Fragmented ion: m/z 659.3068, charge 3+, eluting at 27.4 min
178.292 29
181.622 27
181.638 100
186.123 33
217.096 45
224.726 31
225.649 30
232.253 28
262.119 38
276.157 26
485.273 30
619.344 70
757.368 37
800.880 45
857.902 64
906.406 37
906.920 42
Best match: FNNSSNEIANHEPVFEK, good, 90%
Mods: none
Monoisotopic mass: 1974.9072 Da
Mass error: -4.3 ppm
Organism: Saccharomyces cerevisiae
Peaks accounted for: y2 +EK = 276.157; y5 +PVF = 619.344; y13^2 = 757.368; y14^2 +S = 800.880; y15^2 +N = 857.902; b2 +FN = 262.119; b8 = 906.406

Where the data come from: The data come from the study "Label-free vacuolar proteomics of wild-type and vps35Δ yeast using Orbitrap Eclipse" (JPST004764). Biological source: Saccharomyces cerevisiae. Conditions of this sample: strain: BY4741; material: isolated vacuoles; genotype: vps35 deletion; time: stationary phase. Proteins were cut into peptides with trypsin. Instrument: Orbitrap Eclipse; fragmentation: HCD.